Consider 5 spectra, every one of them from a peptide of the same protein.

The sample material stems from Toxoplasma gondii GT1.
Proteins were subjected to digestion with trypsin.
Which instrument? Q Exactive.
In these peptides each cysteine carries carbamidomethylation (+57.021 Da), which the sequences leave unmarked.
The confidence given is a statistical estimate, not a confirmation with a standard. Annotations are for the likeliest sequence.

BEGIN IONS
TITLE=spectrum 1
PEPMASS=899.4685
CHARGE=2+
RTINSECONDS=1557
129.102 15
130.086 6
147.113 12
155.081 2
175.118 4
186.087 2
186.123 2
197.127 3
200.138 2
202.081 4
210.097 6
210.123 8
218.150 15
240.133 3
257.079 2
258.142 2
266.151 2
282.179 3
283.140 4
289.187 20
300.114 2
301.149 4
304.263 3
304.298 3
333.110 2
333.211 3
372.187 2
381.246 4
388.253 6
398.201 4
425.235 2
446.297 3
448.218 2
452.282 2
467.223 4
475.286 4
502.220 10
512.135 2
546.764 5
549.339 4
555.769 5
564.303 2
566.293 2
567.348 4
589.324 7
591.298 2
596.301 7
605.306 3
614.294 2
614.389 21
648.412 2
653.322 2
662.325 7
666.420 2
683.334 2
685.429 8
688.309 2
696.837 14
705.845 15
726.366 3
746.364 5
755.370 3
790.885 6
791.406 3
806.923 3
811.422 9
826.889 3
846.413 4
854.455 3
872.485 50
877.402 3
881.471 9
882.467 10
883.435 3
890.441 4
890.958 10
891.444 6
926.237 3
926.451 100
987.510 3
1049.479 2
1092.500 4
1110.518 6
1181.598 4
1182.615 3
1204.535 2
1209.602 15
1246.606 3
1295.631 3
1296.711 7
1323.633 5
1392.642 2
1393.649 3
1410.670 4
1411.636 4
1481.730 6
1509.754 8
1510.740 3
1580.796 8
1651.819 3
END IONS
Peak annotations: y1-H2O = 129.10; y1-NH3 = 130.09; y1 = 147.11; b2 = 186.09; int. PV = 197.13; y2-H2O = 200.14; int. NS = 202.08; y2 = 218.15; int. SVA-H2O = 240.13; int. SVA = 258.14; int. SVN-H2O = 283.14; y3 = 289.19; int. SVN = 301.15; int. NSVA = 372.19; y4 = 388.25; int. PSVN = 398.20; y5 = 475.29; b4 = 502.22; b10-H2O(2+) = 546.76; b10(2+) = 555.77; y6 = 589.32; b11-H2O(2+) = 596.30; b11(2+) = 605.31; b12-H2O(2+) = 653.32; b12(2+) = 662.33; b13-H2O(2+) = 696.84; b13(2+) = 705.85; b14-H2O(2+) = 746.36; b14(2+) = 755.37; b15(2+) = 790.89; y15(2+) = 806.92; b7 = 811.42; y9 = 872.49; prec-NH3(2+) = 890.96; b8 = 926.45; y10 = 987.51; b10 = 1110.52; y12-NH3 = 1182.62; b11 = 1209.60; y13 = 1296.71; b12 = 1323.63; b13-H2O = 1392.64; b13-NH3 = 1393.65; b13 = 1410.67; b14 = 1509.75; b15 = 1580.80; b16 = 1651.82
Suggested sequence: ANCRPVLDPSVNSVAAK
Assignment confidence: 99%

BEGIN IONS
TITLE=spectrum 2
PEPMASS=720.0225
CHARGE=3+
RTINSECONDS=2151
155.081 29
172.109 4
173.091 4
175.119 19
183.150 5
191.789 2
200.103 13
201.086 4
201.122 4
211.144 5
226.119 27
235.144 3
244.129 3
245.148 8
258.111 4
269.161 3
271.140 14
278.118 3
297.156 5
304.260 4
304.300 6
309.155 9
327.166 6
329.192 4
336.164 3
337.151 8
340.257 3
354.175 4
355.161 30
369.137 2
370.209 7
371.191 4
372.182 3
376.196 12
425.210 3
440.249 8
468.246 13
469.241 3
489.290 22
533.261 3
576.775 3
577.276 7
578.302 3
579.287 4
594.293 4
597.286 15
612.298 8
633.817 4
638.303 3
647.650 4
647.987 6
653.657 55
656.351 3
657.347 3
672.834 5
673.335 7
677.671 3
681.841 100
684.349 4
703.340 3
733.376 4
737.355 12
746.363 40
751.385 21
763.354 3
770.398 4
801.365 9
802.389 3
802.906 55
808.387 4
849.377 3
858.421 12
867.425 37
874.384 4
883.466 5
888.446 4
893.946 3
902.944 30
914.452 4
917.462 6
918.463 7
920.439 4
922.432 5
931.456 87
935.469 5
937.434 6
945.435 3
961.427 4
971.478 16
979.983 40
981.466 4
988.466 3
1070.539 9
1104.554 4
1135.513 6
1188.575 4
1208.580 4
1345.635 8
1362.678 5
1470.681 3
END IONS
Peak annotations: int. PG = 155.08; a3 = 172.11; int. AE-CO = 173.09; y1 = 175.12; int. PL-CO = 183.15; b3 = 200.10; int. AE = 201.09; int. LS = 201.12; int. PL = 211.14; int. GAP = 226.12; y4(2+) = 245.15; int. GAE = 258.11; a4 = 269.16; b4 = 297.16; b5-H2O = 336.16; b5 = 354.18; int. PGAE = 355.16; int. GAEL = 371.19; y6(2+) = 376.20; b6 = 425.21; int. PGAEL = 468.25; y4 = 489.29; y9(2+) = 533.26; y10(2+) = 576.78; int. PGAELE = 597.29; int. PLSQAD = 612.30; y18(3+) = 653.66; y12-H2O(2+) = 672.83; y12-NH3(2+) = 673.34; y12(2+) = 681.84; y6-H2O = 733.38; y13-H2O(2+) = 737.36; y13(2+) = 746.36; y6 = 751.39; y14(2+) = 802.91; y7-NH3 = 849.38; y15-H2O(2+) = 858.42; y15(2+) = 867.43; y16-H2O(2+) = 893.95; y16(2+) = 902.94; y17(2+) = 931.46; y18(2+) = 979.98; y10-NH3 = 1135.51; y12 = 1362.68
Suggested sequence: AGAPGAELEPLSQADFDSARR
Assignment confidence: 99%

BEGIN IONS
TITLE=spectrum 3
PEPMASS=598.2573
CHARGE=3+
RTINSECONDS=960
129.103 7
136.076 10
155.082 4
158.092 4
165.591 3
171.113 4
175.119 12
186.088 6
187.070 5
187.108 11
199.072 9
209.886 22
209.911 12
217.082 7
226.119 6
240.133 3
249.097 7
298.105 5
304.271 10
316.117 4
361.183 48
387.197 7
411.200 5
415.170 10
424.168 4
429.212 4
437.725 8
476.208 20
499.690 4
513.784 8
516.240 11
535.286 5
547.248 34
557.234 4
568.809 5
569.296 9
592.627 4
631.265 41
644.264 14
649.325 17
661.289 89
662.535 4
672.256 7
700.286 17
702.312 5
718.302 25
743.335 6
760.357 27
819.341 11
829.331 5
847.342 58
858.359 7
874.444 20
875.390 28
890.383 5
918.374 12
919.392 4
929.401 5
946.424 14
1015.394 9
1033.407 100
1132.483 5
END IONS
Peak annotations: y1-NH3 = 158.09; y1 = 175.12; int. NA = 186.09; int. AD = 187.07; int. SE-H2O = 199.07; int. SE = 217.08; y3 = 361.18; b3 = 387.20; b7-H2O(2+) = 415.17; b7(2+) = 424.17; y4 = 476.21; b4 = 516.24; y5 = 547.25; b5 = 631.27; y6-NH3 = 644.26; y6 = 661.29; b6-H2O = 700.29; b6 = 718.30; y7-NH3 = 743.34; y7 = 760.36; b7-H2O = 829.33; b7 = 847.34; y8-NH3 = 858.36; y8 = 875.39; a8 = 890.38; b8 = 918.37; y9-NH3 = 929.40; y9 = 946.42; b9-H2O = 1015.39; b9 = 1033.41; b10 = 1132.48
Suggested sequence: RTEEDSEADVNADGER
Assignment confidence: 99%

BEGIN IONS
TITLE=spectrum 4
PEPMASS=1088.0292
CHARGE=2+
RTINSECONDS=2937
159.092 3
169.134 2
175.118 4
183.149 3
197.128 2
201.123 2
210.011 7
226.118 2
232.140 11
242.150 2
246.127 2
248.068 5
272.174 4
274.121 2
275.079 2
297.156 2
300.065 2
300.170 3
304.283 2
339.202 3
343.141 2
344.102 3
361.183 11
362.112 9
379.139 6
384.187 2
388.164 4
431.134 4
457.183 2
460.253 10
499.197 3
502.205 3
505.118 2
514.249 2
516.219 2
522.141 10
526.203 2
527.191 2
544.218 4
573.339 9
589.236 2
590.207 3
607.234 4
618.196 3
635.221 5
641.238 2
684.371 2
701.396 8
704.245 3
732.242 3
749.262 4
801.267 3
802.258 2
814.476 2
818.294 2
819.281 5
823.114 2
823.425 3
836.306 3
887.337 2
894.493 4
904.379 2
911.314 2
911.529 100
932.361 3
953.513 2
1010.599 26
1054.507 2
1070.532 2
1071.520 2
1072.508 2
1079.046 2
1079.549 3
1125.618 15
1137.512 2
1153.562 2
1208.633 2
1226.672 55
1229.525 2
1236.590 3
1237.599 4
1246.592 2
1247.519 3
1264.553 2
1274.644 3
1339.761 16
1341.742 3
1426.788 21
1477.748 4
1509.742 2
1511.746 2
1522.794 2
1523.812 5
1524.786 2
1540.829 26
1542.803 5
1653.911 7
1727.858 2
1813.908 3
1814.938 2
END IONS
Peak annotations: int. VP-CO = 169.13; y1 = 175.12; int. VP = 197.13; int. SI = 201.12; y2 = 232.14; int. IQ = 242.15; int. CL-CO = 246.13; b2 = 248.07; int. CL = 274.12; int. NC = 275.08; int. PIQ = 339.20; b3-H2O = 344.10; y3 = 361.18; b3 = 362.11; int. NCL = 388.16; y4 = 460.25; int. NCLN = 502.21; b4-NH3 = 505.12; b4 = 522.14; y5 = 573.34; a5 = 607.23; b5-NH3 = 618.20; b5 = 635.22; y6-NH3 = 684.37; y6 = 701.40; b6-NH3 = 732.24; b6 = 749.26; y7 = 814.48; b7-H2O = 818.29; b7-NH3 = 819.28; b7 = 836.31; y8-NH3 = 894.49; y8 = 911.53; b8-NH3 = 932.36; y9 = 1010.60; y10 = 1125.62; y11 = 1226.67; b11-NH3 = 1247.52; y12 = 1339.76; y13 = 1426.79; y14-H2O = 1522.79; y14-NH3 = 1523.81; y14 = 1540.83; y15 = 1653.91
Suggested sequence: CSNCLNSITDVPIQLVEGR
Assignment confidence: 99%

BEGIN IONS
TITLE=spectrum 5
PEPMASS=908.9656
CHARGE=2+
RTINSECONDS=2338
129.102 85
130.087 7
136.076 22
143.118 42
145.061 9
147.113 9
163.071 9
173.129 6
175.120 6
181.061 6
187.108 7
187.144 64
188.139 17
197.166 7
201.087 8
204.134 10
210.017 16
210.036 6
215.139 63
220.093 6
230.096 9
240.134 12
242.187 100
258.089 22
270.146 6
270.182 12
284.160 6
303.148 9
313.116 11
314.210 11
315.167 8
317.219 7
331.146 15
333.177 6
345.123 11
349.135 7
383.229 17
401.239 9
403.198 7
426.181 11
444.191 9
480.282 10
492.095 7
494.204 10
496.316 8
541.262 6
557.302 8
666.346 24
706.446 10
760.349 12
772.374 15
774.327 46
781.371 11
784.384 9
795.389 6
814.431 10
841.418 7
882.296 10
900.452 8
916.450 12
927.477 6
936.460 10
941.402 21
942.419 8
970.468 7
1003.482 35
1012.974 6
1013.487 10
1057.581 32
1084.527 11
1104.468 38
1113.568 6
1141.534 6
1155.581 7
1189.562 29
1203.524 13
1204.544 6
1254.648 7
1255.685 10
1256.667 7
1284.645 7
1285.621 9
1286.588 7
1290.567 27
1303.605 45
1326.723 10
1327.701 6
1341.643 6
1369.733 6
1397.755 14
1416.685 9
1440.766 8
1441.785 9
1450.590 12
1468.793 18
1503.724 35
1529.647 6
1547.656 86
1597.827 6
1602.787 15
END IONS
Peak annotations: y2-H2O = 145.06; y2 = 163.07; a2 = 187.14; b2 = 215.14; y3 = 220.09; int. PTA = 270.15; b3 = 314.21; int. SLN = 315.17; y4 = 349.14; b4-H2O = 383.23; b4 = 401.24; b5-H2O = 496.32; int. PTAAAE = 541.26; y9 = 760.35; prec-NH3(2+) = 900.45; y10 = 916.45; y11 = 1003.48; b9 = 1057.58; y12 = 1189.56; b11 = 1255.69; y13-NH3 = 1286.59; y13 = 1303.61; b12 = 1326.72; b13 = 1397.76; y14 = 1416.69; b14 = 1468.79; y15 = 1503.72; b15 = 1597.83; y16 = 1602.79
Suggested sequence: TIVSLNWSRPTAAAEGSG
Assignment confidence: 99%

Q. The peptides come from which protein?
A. DNA replication licensing factor MCM2 (TGGT1_214970, S7W5U3).

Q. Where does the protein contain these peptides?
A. RTEEDSEADVNADGER (16-31), CSNCLNSITDVPIQLVEGR (389-407), ANCRPVLDPSVNSVAAK (843-859), AGAPGAELEPLSQADFDSARR (969-989), TIVSLNWSRPTAAAEGSG (1032-1049).

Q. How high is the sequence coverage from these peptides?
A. A total of 91 of 1049 residues (9%).